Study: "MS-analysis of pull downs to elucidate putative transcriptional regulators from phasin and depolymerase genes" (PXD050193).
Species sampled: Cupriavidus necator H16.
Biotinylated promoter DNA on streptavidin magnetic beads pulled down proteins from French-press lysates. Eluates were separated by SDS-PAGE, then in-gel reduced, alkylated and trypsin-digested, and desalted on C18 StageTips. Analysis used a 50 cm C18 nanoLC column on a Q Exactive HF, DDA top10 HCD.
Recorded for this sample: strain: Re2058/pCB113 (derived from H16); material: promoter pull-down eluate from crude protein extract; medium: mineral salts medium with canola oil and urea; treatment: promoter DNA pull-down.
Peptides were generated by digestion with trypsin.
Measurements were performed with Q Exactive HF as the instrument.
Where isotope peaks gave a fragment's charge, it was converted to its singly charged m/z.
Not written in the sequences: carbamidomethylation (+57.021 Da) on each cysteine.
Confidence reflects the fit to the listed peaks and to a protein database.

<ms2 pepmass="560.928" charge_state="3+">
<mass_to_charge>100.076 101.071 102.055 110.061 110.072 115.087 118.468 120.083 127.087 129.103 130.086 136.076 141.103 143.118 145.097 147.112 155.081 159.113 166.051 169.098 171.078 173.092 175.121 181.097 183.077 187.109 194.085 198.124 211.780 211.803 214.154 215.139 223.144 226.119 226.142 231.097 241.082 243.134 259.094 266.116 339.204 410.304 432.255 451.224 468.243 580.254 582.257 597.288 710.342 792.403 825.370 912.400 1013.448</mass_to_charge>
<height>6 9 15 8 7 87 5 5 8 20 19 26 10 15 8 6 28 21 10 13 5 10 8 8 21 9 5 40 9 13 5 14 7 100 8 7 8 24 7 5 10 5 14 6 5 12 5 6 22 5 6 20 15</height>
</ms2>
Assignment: [Delta:H(2)C(2)]-AQIEEATSDYDREK, probability 90%
Modifications: an acetaldehyde adduct on the N-terminus; Share of listed intensity explained: 45%; Backbone bonds with an ion: 10 of 13; Protein: Chaperonin GroEL (groEL, Q0KDR7); Protein positions: 351-364; Observed mass: 1679.762 Da
Annotated peaks:
- y1 +K, 147.11
- y3 +RE, 432.26
- y5 +YD, 710.34
- y6 +D, 825.37
- y7 +S, 912.40
- y8 +T, 1013.45
- b2 +[Delta:H(2)C(2)]-AQ, 226.12
- b3 +I, 339.20
- b4 +E, 468.24
- b5 +E, 597.29
- y1-18, 129.10
- y1-17, 130.09
- b5-17, 580.25
- a2, 198.12
- immonium Q, 101.07
- immonium E, 102.06
- immonium Y, 136.08